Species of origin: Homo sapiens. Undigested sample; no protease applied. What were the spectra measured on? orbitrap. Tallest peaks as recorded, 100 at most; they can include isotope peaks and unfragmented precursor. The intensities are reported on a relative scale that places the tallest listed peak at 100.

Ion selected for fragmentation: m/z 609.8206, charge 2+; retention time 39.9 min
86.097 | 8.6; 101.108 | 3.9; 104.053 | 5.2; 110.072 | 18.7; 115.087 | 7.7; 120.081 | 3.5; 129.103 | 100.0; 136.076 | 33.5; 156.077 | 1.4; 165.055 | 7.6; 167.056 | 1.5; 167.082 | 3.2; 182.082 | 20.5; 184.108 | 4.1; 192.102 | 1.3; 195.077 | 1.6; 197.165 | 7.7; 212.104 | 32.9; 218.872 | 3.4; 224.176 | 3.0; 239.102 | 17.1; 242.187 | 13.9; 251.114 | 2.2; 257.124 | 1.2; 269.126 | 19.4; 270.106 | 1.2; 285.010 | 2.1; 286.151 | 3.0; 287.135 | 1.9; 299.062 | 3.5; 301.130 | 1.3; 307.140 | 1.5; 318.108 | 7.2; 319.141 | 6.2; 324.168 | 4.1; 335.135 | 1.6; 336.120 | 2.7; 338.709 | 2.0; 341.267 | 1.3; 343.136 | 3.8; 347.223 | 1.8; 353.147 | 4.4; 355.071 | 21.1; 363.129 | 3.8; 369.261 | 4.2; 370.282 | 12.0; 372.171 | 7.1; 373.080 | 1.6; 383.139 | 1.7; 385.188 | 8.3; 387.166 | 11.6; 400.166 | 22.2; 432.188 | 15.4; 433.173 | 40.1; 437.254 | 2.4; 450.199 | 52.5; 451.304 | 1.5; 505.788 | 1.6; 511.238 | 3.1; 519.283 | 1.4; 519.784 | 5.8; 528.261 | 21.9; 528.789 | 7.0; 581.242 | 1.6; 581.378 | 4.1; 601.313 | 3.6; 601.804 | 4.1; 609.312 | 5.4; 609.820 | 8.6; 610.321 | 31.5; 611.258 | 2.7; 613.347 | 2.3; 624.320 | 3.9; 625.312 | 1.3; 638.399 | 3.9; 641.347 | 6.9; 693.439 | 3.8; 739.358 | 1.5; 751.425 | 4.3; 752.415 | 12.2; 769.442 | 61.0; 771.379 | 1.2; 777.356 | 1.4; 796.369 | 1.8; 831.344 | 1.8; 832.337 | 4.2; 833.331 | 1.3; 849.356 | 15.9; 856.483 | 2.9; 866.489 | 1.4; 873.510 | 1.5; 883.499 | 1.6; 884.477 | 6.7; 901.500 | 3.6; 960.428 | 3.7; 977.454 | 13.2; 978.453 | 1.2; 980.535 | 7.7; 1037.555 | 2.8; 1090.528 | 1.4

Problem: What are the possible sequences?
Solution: KIKPNGMPNGY (almost certain, 99%)

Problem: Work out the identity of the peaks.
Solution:
immonium L/I: 86.097
a1: 101.108
immonium M: 104.053
immonium Y: 136.076
y1: 182.082
internal PN-CO: 184.108
internal PN: 212.104
b2-H2O: 224.176
y2: 239.102
b2: 242.187
internal PNG: 269.126
y3-H2O: 335.135
y3-NH3: 336.120
y3: 353.147
b3: 370.282
internal PNGM: 400.166
y4-H2O: 432.188
y4-NH3: 433.173
y4: 450.199
b10(2+): 519.283
y5: 581.242
b5: 581.378
precursor(2+): 609.820
internal PNGMPN: 611.258
b6: 638.399
b7-H2O: 751.425
b7-NH3: 752.415
b7: 769.442
y8-NH3: 832.337
y8: 849.356
b8: 866.489
y9-NH3: 960.428
y9: 977.454
y9 M+1: 978.453
b9: 980.535
b10: 1037.555
y10: 1090.528

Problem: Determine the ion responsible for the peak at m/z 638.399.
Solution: Identity of m/z 638.399: b6 - the first 6 residues (KIKPNG), charge 1+.

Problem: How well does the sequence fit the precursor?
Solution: The calculated m/z is 609.8186, so the error is +3.3 ppm.

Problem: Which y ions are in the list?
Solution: y1, y2, y3, y4, y5, y8, y9 and y10.